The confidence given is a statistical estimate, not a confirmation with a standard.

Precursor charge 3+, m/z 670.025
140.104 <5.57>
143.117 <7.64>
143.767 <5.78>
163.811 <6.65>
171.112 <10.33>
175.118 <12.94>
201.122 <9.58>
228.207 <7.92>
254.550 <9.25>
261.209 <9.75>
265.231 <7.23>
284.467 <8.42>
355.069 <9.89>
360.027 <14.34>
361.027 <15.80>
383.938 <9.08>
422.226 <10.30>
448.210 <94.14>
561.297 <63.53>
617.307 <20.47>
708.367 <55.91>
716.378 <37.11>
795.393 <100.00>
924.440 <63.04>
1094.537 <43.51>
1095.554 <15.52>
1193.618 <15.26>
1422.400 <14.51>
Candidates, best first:
1. VTTLSDVVVGLESFIGSER (near certain)
Modifications: none
Chemical formula: C88H146N22O31
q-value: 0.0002
Taxon: Homo sapiens
Stretches of unproven order: V1-T2, T3-D6, G10-L11, G16-E18
Labelled peaks:
175.118	y1
448.210	y4
561.297	y5
708.367	y6
795.393	y7
924.440	y8
1094.537	y10
1193.618	y11
201.122	b2
617.307	b6
716.378	b7
143.117	int GL-28
171.112	int GL

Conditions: In terms of species, the sample is from Homo sapiens. The sample: strain: HCT116; material: cells; treatment: doxorubicin and biotin; dose: doxorubicin 1 µM; biotin 50 µM; time: 24 h; medium: McCoy's 5A with dialyzed FBS; extract: streptavidin enrichment of biotinylated proteins. Proteolysis was carried out with trypsin. The mass spectrometer was Q Exactive. Where isotope peaks gave a fragment's charge, it was converted to its singly charged m/z.